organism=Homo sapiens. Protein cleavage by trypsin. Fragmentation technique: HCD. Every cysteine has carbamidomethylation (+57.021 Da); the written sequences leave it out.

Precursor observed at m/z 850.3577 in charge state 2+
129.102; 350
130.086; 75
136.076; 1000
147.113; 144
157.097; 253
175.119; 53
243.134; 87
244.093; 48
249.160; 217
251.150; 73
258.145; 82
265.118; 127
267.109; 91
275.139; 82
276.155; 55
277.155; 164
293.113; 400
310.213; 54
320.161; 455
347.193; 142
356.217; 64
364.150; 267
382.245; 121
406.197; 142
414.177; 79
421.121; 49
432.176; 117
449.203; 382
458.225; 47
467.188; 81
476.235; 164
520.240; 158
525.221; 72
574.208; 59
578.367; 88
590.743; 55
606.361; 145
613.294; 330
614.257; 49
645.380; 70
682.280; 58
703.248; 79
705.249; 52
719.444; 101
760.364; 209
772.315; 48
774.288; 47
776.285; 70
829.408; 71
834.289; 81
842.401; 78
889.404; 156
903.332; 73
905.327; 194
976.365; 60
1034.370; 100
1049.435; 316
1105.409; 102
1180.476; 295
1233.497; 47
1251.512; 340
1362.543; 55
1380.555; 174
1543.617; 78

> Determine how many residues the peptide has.
13 amino acid residues.

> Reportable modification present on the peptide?
Yes, this peptide carries carbamylation on the N-terminus.

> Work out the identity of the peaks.
- a1, 129.102
- y1-NH3, 130.086
- immonium Y, 136.076
- y1, 147.113
- b1, 157.097
- y2-H2O, 258.145
- internal YE-CO, 265.118
- internal HE, 267.109
- y2, 276.155
- internal YE, 293.113
- b2, 320.161
- y3, 347.193
- internal YEA, 364.150
- internal EFH, 414.177
- internal MCE, 421.121
- b3, 449.203
- y4-H2O, 458.225
- internal HEAE, 467.188
- y4, 476.235
- b4, 520.240
- y8^2, 525.221
- internal CEFH, 574.208
- y9^2, 590.743
- y5, 613.294
- y6, 760.364
- y12^2, 772.315
- y7, 889.404
- y8, 1049.435
- y9, 1180.476
- y10-H2O, 1233.497
- y10, 1251.512
- y11-H2O, 1362.543
- y11, 1380.555
- y12, 1543.617

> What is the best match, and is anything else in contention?
(carb)-LYEAMCEFHEAEK (confident)

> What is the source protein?
RNA polymerase-associated protein CTR9 homolog (CTR9, Q6PD62), residues 506 to 518.

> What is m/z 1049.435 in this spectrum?
m/z 1049.435 = y8; the last 8 residues (CEFHEAEK), charge 1+.

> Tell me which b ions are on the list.
b1, b2, b3 and b4.